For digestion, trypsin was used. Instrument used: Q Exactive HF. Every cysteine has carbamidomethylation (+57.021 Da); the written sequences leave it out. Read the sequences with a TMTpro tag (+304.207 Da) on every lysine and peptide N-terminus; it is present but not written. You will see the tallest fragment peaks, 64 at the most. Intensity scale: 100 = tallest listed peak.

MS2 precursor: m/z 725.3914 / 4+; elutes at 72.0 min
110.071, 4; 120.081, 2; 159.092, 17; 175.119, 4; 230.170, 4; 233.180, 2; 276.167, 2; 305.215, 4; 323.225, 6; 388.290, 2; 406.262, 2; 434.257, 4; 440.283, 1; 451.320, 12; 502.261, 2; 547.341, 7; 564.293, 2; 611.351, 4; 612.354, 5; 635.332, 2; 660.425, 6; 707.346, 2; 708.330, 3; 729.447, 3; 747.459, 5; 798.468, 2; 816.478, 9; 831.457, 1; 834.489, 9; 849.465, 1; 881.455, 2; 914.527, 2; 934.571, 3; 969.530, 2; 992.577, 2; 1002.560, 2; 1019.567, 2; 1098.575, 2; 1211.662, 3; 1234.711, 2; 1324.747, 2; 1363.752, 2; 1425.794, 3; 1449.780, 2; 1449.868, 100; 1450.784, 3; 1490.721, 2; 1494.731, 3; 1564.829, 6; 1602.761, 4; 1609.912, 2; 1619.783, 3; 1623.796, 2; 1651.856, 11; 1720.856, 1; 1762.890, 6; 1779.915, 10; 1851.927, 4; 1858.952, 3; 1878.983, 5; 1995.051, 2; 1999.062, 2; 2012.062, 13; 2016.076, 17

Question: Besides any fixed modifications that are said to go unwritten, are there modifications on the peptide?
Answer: No reportable modification.

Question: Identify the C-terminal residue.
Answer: Arginine (R).

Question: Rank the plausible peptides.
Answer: ELLSSWVQSNSEQEKEQLR (secure)

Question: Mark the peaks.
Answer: imm(W) at 159.092 | y11+ at 1651.856 | y12+ at 1779.915 | b5-H2O+ at 816.478 | b5+ at 834.489 | b2+ at 547.341 | y12-NH3+ at 1762.890 | y10+ at 1564.829 | b3+ at 660.425 | y13+ at 1878.983 | b4+ at 747.459 | y1+ at 175.119 | cleaved tag at 305.215 | b1+ at 434.257 | b4-H2O+ at 729.447 | y9+ at 1450.784 | y12-H2O++ at 881.455 | a1+ at 406.262 | b6-H2O+ at 1002.560 | y7+ at 1234.711 | precursor++ at 1449.780 | y8+ at 1363.752

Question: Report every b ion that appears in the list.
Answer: b1, b2, b3, b4 and b5.